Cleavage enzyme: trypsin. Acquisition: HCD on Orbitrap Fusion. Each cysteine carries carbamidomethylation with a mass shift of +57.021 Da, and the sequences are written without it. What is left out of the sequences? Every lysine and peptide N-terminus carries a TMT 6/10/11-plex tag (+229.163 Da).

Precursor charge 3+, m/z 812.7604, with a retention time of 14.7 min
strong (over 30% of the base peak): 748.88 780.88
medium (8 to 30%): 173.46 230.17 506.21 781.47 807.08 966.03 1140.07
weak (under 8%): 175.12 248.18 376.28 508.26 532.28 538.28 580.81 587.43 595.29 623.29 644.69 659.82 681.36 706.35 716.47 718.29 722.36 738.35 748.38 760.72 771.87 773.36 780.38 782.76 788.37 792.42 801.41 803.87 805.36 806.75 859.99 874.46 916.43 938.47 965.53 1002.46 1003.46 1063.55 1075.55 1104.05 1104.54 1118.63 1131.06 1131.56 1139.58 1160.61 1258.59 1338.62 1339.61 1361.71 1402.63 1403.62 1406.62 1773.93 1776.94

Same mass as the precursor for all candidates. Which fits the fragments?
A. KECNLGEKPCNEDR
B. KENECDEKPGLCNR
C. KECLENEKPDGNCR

The answer is KECLENEKPDGNCR, option C.

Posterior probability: 99%
Fragment assignments: 175.12 is y1 | 230.17 is tag ion | 506.21 is y4 | 538.28 is y7(2+) | 587.43 is b1 | 659.82 is y9(2+) | 681.36 is b7(2+) | 716.47 is b2 | 718.29 is y6 | 806.75 is p-H2O(3+) | 807.08 is p-NH3(3+) | 859.99 is b8(2+) | 966.03 is b10(2+) | 1075.55 is y7 | 1118.63 is b5 | 1361.71 is b7